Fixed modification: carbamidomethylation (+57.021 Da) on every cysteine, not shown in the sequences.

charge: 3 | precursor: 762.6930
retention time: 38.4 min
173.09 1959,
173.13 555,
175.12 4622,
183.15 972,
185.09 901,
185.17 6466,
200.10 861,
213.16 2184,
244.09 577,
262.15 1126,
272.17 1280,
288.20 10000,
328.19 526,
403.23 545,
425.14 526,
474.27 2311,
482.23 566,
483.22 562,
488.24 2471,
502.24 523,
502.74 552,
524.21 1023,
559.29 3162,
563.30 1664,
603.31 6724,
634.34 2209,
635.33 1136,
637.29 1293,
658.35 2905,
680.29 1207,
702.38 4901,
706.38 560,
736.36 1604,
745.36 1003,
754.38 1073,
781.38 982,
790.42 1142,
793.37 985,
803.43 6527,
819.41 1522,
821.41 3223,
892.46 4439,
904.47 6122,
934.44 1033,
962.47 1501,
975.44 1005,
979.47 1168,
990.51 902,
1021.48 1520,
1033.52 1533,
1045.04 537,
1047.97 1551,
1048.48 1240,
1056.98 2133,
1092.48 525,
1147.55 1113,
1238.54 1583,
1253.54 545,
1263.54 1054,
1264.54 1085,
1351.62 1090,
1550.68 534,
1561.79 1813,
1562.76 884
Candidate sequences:
1) LVDGDHVGVSCNETTVEADLR, high, 99%
Mods: only the fixed ones; Elemental formula: C93H152N28O37S; Calculated mass: 2285.0594 Da; Error: -1.0 ppm; Intensity explained: 56%; Bonds covered: 17 of 20; Protein's organism: Frankia alni; Order not shown by the fragments: L1-V2, G4-H6
Peak annotations: {"175.12": "y1+", "185.17": "a2+", "213.16": "b2+", "244.09": "internal NE", "288.20": "y2+", "328.19": "b3+", "403.23": "y3+", "425.14": "internal DGDH", "474.27": "y4+", "482.23": "b5-H2O+", "603.31": "y5+", "637.29": "b6+", "702.38": "y6+", "736.36": "b7+", "793.37": "b8+", "803.43": "y7+", "892.46": "b9+", "904.47": "y8+", "979.47": "b10+", "1033.52": "y9+", "1047.97": "b20-NH3++", "1147.55": "y10+", "1253.54": "b12+", "1550.68": "y14+"}

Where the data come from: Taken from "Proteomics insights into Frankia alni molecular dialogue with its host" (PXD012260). This sample is of Frankia alni ACN14a origin. Sample conditions: strain: ACN14a. Protein cleavage by trypsin. Instrument | Q Exactive.